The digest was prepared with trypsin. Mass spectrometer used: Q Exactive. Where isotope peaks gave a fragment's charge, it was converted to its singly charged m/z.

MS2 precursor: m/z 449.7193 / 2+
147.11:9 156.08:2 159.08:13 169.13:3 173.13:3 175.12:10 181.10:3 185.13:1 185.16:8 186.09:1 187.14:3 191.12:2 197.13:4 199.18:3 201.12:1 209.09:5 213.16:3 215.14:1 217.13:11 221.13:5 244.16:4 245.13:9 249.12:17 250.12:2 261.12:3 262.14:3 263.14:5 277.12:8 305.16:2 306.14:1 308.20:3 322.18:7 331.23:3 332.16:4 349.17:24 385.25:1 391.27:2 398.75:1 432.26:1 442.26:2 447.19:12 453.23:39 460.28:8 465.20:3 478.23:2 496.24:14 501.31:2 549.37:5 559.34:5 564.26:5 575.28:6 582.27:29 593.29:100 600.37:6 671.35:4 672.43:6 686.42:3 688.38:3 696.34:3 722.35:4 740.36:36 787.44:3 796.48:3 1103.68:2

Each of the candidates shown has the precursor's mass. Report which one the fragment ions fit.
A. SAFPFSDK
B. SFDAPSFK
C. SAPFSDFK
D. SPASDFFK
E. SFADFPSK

A, that is, SAFPFSDK. In terms of matched b and y ions, the counts are 8 for A, 1 for B, 4 for C, 1 for D and 3 for E.

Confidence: firm, 99%
Peak assignments: {"y_1": 147.11, "y_2": 262.14, "y_3": 349.17, "y_4": 496.24, "y_5": 593.29, "y_6": 740.36, "b_2": 159.08, "b_3": 306.14, "y_4-H2O": 478.23, "y_5-H2O": 575.28, "y_6-H2O": 722.35, "internal FP-CO": 217.13, "internal FP": 245.13, "internal PFS": 332.16, "internal PFSD": 447.19}